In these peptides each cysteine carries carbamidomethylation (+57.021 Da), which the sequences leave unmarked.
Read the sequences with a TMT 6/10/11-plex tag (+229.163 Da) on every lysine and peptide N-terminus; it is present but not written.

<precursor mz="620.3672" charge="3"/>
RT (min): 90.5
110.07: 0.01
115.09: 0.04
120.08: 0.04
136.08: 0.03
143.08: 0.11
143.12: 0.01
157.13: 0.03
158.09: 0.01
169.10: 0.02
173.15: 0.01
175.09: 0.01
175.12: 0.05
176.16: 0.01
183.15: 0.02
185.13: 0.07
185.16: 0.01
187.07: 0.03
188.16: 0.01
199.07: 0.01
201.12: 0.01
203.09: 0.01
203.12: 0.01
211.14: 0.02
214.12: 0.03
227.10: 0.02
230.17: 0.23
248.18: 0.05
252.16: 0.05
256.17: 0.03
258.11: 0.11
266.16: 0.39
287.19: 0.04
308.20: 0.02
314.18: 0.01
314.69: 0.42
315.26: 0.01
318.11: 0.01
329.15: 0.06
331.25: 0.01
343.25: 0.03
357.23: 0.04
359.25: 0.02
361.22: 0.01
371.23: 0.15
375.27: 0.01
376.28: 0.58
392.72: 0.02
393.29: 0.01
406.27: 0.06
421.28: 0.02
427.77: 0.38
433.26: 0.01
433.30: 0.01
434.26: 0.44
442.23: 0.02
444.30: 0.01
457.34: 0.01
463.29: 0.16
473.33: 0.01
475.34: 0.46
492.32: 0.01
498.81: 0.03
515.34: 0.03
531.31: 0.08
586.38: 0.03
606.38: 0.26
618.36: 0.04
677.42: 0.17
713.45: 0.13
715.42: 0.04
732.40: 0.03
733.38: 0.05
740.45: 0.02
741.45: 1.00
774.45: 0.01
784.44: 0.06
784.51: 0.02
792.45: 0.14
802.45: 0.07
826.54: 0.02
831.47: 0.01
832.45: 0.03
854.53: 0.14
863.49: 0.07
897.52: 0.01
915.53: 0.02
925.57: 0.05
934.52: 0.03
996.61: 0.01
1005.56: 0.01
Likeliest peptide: GFPPILAAADAMVK (low, 50%); alternatively GFPPIIAAADAMVK (low, 50%)
Observed mass: 1858.080 Da
Peak assignments for the first candidate:
- 115.09: AA-CO internal
- 120.08: Imm-F
- 143.08: AA internal
- 157.13: LA-CO internal
- 175.09: AM-CO internal
- 183.15: PI-CO internal
- 185.13: LA internal
- 187.07: AD internal
- 203.09: AM internal
- 211.14: PI internal
- 214.12: AAA internal
- 230.17: whole tag
- 256.17: LAA internal
- 258.11: AAD internal
- 287.19: b1
- 308.20: PPI internal
- 318.11: DAM internal
- 329.15: AAAD internal
- 359.25: y1-NH3
- 376.28: y1
- 406.27: a2
- 421.28: PPIL internal
- 434.26: b2
- 475.34: y2
- 492.32: PPILA internal
- 531.31: b3
- 606.38: y3
- 677.42: y4
- 713.45: a5
- 741.45: b5
- 774.45: y5-H2O
- 792.45: y5
- 826.54: a6
- 854.53: b6
- 863.49: y6
- 925.57: b7
- 934.52: y7
- 996.61: b8
- 1005.56: y8

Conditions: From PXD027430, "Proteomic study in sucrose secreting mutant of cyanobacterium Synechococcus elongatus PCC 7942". Sample species: Synechococcus elongatus PCC 7942 = FACHB-805. Sample details: strain: PCC 7942. The proteins underwent trypsin digestion. Spectrometer: Q Exactive HF.